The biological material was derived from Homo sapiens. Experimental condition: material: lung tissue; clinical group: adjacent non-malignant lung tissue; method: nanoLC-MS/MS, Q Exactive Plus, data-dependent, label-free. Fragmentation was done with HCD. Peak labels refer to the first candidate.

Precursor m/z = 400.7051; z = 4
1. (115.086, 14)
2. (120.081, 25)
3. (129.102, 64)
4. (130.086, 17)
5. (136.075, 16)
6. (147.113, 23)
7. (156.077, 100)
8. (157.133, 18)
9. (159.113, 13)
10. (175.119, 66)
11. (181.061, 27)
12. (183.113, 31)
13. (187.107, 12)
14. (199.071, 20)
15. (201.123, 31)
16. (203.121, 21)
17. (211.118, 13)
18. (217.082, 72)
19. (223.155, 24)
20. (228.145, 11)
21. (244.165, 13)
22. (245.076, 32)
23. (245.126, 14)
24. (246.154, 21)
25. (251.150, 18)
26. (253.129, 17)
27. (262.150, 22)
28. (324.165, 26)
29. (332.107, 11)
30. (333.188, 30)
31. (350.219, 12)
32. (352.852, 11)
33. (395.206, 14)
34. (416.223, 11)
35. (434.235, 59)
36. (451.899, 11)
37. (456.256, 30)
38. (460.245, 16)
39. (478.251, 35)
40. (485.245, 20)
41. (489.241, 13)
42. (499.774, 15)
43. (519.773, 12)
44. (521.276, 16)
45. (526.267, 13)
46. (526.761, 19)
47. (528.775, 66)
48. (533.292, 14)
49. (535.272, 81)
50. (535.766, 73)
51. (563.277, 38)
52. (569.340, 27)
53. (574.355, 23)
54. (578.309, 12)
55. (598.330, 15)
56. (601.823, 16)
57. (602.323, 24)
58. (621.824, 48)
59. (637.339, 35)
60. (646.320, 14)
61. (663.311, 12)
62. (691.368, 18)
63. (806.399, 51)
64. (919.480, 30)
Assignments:
528.775,y9^2
175.119,y1
434.235,y4
806.399,y7
621.824,y11^2
563.277,y5
201.123,a2
333.188,y3
919.480,y8
324.165,internal SVH
262.150,y2
691.368,y6
460.245,y8^2
245.126,y2-NH3
519.773,y9-H2O^2
578.309,y10^2
350.219,internal VHI
663.311,b6-H2O
352.852,y9^3
332.107,internal N(+0.98)ES
416.223,y4-H2O
Call: LN(+0.98)ESVHIDKETASR 99%
Elemental formula: C66H110N20O26; Monoisotopic mass: 1598.7900 Da; Precursor mass error: +0.8 ppm; Organism: Homo sapiens; Measured neutral mass: 1598.791 Da